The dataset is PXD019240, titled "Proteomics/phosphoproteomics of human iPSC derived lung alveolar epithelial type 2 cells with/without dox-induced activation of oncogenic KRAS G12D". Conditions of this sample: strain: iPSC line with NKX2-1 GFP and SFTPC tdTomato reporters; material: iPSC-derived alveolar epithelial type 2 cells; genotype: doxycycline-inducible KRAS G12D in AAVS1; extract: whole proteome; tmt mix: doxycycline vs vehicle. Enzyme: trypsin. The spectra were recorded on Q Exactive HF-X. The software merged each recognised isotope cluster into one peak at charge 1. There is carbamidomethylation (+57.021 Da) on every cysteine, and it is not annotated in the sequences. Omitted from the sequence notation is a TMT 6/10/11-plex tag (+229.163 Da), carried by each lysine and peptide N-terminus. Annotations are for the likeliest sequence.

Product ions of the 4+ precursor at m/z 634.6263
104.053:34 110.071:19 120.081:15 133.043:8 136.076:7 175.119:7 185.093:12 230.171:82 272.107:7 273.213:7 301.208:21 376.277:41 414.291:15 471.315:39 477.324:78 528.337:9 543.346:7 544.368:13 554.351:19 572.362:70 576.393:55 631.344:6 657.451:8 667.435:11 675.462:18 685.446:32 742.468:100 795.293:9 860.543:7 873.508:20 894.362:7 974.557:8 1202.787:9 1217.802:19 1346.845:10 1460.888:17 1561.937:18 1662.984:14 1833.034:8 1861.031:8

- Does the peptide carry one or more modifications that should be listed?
  No reportable modification.

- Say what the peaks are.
  376.277 is y1 +K | 477.324 is y2 +T | 576.393 is y3 +V | 675.462 is y4 +V | 860.543 is y6 +GQ | 1217.802 is y7 +K | 1346.845 is y8 +E | 1460.888 is y9 +N | 1561.937 is y10 +T | 1662.984 is y11 +T | 301.208 is b1 +A | 414.291 is b2 +L | 471.315 is b3 +G | 572.362 is b4 +T | 685.446 is b5 +L | 742.468 is b6 +G | 873.508 is b7 +M | 974.557 is b8 +T | 1861.031 is b14 | 657.451 is y4-H2O | 1833.034 is y13-H2O | 554.351 is b4-H2O | 667.435 is b5-H2O | 273.213 is a1 | 544.368 is a4 | 543.346 is internal KGQ | 104.053 is imm. M | 230.171 is cleaved tag

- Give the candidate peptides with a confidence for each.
  ALGTLGMTTNEKGQVVTK
Reliability: 0.99

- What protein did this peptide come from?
  E3 ubiquitin-protein ligase UBR4 (UBR4, Q5T4S7), residues 4803 to 4820.

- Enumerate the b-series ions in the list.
  b1, b2, b3, b4, b5, b6, b7, b8 and b14.

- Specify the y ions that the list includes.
  y1, y2, y3, y4, y6, y7, y8, y9, y10 and y11.